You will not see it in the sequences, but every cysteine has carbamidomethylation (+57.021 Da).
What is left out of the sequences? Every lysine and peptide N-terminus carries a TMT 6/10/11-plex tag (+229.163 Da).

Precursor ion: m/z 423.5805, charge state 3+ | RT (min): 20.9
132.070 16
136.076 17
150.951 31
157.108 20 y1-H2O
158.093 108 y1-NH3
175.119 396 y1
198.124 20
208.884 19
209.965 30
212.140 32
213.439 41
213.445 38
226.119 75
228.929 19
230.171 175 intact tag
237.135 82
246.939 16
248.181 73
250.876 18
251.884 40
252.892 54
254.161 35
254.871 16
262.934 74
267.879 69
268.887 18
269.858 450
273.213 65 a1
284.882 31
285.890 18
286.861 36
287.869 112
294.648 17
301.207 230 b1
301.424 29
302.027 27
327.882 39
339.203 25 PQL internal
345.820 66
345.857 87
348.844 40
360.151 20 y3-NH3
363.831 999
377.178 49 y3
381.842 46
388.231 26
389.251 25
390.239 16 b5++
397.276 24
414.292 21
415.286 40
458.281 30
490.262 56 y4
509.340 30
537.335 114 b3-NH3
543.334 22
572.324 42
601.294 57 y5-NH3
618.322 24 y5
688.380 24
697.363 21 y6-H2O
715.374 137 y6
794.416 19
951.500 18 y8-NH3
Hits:
* APRPQLSDR (prob. 99%)
Precursor mass error: -0.2 ppm | Bond coverage: 6 of 8 | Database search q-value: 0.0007 | Protein's organism: Mus musculus | Order not fixed by the main ion series: P2-R3, S7-D8

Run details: organism=Mus musculus. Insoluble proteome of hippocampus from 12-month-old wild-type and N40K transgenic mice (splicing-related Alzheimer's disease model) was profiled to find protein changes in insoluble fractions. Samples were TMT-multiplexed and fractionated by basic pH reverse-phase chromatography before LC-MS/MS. Sample conditions: run type: fraction series; material: hippocampus; time: 12 months of age; extract: RIPA-insoluble fraction (8 M urea, 2% SDS); tmt mix: wild type and N40K transgenic; fraction: 35. The digesting enzyme was trypsin. MS instrument: Q Exactive HF | fragmentation: HCD.